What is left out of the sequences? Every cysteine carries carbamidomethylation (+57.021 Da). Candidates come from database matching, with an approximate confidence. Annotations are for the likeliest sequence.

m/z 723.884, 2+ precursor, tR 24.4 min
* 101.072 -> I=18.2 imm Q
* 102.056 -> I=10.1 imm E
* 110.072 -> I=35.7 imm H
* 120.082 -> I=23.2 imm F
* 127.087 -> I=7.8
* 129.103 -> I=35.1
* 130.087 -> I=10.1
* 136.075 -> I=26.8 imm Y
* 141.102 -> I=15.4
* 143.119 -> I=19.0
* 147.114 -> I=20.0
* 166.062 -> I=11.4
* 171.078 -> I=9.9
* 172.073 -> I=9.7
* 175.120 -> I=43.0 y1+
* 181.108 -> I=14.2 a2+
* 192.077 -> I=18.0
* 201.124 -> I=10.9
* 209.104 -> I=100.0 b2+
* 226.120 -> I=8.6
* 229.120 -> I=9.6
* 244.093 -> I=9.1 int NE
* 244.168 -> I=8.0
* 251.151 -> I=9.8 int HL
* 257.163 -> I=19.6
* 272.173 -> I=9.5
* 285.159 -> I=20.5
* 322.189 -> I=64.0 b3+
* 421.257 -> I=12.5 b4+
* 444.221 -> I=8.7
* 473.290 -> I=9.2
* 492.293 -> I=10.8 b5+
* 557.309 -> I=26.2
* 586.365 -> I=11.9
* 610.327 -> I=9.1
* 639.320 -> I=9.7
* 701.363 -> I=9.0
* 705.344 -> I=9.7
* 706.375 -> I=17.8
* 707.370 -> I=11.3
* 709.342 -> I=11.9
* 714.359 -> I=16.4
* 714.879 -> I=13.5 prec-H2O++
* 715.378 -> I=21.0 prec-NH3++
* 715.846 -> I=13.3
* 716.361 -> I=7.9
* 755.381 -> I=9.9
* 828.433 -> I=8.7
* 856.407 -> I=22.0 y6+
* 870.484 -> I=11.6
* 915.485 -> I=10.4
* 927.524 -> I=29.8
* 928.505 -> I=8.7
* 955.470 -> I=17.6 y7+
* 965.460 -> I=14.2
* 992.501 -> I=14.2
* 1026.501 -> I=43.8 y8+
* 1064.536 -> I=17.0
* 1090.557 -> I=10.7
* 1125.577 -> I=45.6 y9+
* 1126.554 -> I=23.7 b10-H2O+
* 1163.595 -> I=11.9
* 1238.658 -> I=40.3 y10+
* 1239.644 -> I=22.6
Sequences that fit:
* AHLVAVFNEYQR [confident]
Modifications: none
Intensity explained: 51%
Bonds covered: 6 of 11
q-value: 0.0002
Protein match: Annexin A11 (ANXA11, P50995)
Protein positions: 389-400
Species: Homo sapiens
Neutral mass: 1445.753 Da

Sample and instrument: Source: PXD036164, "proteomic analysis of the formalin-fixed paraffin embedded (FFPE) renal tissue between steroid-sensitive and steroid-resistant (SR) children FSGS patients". Organism: Homo sapiens. The peptides come from proteins digested with trypsin. The mass spectrometer used was Q Exactive HF, with HCD as the fragmentation method.